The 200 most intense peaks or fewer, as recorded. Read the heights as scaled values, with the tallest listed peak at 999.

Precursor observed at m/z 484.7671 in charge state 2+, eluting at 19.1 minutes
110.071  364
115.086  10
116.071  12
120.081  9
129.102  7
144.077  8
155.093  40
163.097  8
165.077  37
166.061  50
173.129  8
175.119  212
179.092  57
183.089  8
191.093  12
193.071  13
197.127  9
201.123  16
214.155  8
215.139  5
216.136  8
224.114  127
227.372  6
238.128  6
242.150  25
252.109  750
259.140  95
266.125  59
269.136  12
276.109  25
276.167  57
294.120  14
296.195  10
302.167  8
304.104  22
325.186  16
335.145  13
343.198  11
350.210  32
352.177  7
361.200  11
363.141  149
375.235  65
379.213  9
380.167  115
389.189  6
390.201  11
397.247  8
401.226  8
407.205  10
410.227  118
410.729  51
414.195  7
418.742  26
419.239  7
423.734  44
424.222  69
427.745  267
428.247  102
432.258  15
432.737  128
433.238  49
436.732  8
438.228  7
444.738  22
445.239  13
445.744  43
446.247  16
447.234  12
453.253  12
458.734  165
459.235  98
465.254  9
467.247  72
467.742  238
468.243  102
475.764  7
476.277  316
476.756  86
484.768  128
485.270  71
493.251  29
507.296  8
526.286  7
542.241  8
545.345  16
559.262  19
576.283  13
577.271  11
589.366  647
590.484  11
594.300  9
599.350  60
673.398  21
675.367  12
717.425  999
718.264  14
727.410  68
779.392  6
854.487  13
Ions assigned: 717.425 y6, 252.109 b2, 589.366 y5, 110.071 immonium H, 175.119 y1, 363.141 b3-NH3, 484.768 precursor^2, 224.114 a2, 380.167 b3, 485.270 precursor^2 M+1, 375.235 y3, 350.210 y6-H2O^2, 325.186 int QTL-H2O, 201.123 int LS, 576.283 b5-H2O, 577.271 b5-NH3, 343.198 int QTL, 197.127 int TL-H2O, 594.300 b5, 173.129 int LS-CO, 352.177 a3, 475.764 precursor-H2O^2, 215.139 int TL
First choice: HNQTLSLR
ID confidence: 60%
Other possibilities: NHQTLSLR (10%)

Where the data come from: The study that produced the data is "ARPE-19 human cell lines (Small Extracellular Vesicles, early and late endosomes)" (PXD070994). Organism(s): Homo sapiens. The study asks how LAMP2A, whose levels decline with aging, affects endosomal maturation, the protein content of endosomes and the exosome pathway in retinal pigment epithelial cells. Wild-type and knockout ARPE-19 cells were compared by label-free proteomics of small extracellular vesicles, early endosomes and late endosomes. Protein cleavage by trypsin. The mass spectrometer was Q Exactive HF.